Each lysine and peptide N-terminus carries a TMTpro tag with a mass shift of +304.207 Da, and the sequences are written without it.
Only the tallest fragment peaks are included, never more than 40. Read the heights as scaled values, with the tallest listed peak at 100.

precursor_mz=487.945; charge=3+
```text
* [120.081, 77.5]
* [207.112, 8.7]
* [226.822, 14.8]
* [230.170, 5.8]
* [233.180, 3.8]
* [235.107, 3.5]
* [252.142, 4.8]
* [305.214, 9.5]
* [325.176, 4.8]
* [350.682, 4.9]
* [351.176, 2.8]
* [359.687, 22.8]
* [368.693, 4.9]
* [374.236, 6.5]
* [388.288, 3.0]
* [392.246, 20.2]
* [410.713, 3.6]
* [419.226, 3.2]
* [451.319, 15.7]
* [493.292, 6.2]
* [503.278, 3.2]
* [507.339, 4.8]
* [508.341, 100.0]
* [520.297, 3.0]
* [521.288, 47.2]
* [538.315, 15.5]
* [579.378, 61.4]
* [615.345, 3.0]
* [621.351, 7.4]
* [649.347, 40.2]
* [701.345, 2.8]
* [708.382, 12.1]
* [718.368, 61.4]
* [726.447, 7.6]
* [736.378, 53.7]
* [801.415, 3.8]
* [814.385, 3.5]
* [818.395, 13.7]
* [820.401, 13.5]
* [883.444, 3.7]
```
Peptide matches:
1) SEQSFAGK: 0.99
Modifications: only the fixed ones
Formula: C52[13C]14H106N12[15N]4O20
Backbone bonds with an ion: 7 of 7
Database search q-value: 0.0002
From protein: Arginine N-succinyltransferase (astA, Q6MRF7)
Protein positions: 42-49
Species: Bdellovibrio bacteriovorus
Neutral mass: 1460.813 Da
Residues whose order the peaks leave open: none
Annotation: [(451.319, "y1"), (508.341, "y2"), (579.378, "y3"), (726.447, "y4"), (392.246, "b1"), (521.288, "b2"), (649.347, "b3"), (736.378, "b4"), (883.444, "b5"), (503.278, "b2-H2O"), (718.368, "b4-H2O"), (493.292, "a2"), (621.351, "a3"), (708.382, "a4"), (207.112, "int. SF-CO"), (235.107, "int. SF"), (120.081, "Imm-F"), (305.214, "whole tag")]

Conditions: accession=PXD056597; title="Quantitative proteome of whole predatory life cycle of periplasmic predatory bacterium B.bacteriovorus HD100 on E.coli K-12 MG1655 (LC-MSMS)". Sample species: Bdellovibrio bacteriovorus HD100. Experimental condition: strain: HD100 and K-12 MG1655; material: cell pellet; genotype: wild type; medium: Ca/HEPES buffer. enzyme=trypsin. The mass spectrometer used for acquisition was Orbitrap Fusion Lumos.